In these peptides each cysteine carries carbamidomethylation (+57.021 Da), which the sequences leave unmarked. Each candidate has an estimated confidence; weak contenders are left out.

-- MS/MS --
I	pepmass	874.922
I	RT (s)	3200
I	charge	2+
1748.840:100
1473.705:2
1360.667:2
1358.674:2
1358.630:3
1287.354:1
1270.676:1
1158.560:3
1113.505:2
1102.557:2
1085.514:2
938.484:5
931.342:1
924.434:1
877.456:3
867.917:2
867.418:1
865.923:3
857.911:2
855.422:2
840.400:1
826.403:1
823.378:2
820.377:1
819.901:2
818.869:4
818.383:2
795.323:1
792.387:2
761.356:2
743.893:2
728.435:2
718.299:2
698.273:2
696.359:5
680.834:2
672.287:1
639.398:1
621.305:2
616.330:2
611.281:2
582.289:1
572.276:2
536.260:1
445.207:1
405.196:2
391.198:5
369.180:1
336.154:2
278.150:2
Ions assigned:
405.20  y_3+
696.36  y_5+
938.48  y_7+
1158.56  y_9+
1358.63  y_11+
761.36  y_12++
818.38  y_13++
391.20  b_3+
924.43  b_8+
1473.71  b_12+
445.21  b_4-NH3+
582.29  b_10-H2O++
865.92  prec-H2O++
1748.84  prec+
Match: INYAEGYLEKYEEK
ID confidence: 99%
PTMs: none
Molecular formula: C80H117N17O27
Calculated mass: 1747.8305 Da
Explained intensity: 68%
Bond coverage: 9 of 13
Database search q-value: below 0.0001
Neutral mass: 1747.829 Da

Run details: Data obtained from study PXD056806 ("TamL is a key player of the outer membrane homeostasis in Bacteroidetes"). The sample was sourced from Flavobacterium johnsoniae. Recorded for this sample: medium: CYE medium. Proteins were subjected to digestion with trypsin. The measurements were made on timsTOF Pro.